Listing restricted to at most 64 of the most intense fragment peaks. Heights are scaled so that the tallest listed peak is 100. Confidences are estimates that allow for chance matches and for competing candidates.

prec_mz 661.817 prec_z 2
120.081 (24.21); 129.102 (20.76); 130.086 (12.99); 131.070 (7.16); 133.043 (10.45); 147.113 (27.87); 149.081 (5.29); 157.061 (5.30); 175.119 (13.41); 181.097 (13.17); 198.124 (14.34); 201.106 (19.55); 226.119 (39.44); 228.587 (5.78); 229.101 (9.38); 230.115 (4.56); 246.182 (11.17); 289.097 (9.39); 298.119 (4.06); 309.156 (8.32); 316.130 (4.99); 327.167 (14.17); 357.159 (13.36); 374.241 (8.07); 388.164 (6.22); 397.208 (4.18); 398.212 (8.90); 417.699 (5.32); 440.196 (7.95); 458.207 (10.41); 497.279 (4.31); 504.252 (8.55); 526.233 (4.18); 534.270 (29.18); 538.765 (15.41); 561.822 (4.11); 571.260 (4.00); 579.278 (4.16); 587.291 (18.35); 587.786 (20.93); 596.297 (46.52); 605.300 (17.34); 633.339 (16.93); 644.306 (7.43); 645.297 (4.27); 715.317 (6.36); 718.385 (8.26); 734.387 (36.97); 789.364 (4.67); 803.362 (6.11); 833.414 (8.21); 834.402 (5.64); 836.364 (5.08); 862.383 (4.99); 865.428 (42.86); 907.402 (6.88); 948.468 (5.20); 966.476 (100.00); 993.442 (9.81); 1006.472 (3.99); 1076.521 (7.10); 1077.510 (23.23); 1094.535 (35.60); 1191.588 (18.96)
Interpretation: MPQTMTVC(cam)QVK
Probability: 0.99
Lower-ranked matches: n/a
Molecular formula: C54H95N15O17S3; Theoretical neutral mass: 1321.6192 Da; Matched intensity: 75%; Bond coverage: 10 of 10; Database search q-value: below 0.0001; Taxon: Homo sapiens; Observed mass: 1321.619 Da
Annotated peaks: 147.113 (y1), 246.182 (y2), 374.241 (y3), 534.270 (y4), 633.339 (y5), 734.387 (y6), 865.428 (y7), 966.476 (y8), 1094.535 (y9), 1191.588 (y10), 596.297 (y10^2+), 229.101 (b2), 357.159 (b3), 458.207 (b4), 789.364 (b7), 129.102 (y1-H2O), 130.086 (y1-NH3), 948.468 (y8-H2O), 1076.521 (y9-H2O), 1077.510 (y9-NH3), 538.765 (y9-H2O^2+), 587.291 (y10-H2O^2+), 587.786 (y10-NH3^2+), 440.196 (b4-H2O), 201.106 (a2), 198.124 (internal-PQ-CO), 226.119 (internal-PQ), 230.115 (internal-QT), 289.097 (internal-C(cam)Q), 309.156 (internal-PQT-H2O), 327.167 (internal-PQT), 388.164 (internal-VC(cam)Q), 133.043 (Imm-C(cam))

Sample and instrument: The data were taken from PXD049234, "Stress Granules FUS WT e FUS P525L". Sample organism: Homo sapiens. Sample details: material: stress granule immunoprecipitate; genotype: FUS wild type; treatment: anti-GFP pull-down (GFP-G3BP1); stress: sodium arsenite 0.5 mM. Cleavage enzyme: trypsin. Instrument = Orbitrap Exploris 480; fragmentation = HCD.